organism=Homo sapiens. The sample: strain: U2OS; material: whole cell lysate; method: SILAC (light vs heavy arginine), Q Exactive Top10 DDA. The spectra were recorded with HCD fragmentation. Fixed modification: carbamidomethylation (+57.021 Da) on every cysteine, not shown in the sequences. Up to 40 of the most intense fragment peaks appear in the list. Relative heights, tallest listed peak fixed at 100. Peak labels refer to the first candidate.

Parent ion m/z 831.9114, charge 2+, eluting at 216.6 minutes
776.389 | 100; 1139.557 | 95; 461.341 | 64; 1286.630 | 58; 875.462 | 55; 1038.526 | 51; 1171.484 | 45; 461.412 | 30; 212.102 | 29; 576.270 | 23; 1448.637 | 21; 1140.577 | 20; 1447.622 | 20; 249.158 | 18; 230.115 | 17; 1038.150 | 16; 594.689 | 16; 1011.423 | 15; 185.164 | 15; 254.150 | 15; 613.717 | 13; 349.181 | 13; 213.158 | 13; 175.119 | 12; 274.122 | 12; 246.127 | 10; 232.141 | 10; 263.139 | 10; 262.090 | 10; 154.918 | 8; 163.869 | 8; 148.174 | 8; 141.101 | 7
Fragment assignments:
  175.12 y1 +R
  232.14 y2 +G
  576.27 y5 +SQE
  776.39 y7 +SL
  875.46 y8 +V
  1038.53 y9 +Y
  1139.56 y10 +T
  1286.63 y11 +F
  230.12 b3 +ASA
  212.10 b3-H2O
  263.14 int(YV)
ID: ASAFFTYVSLSQEGR - secure
PTMs: none; Elemental formula: C75H111N19O24; Calculated monoisotopic mass: 1661.8049 Da; Error: +2.0 ppm; Intensity explained: 54%; Bonds covered: 9 of 14; Protein match: Cytosolic acyl coenzyme A thioester hydrolase (ACOT7, O00154); Neutral mass: 1661.808 Da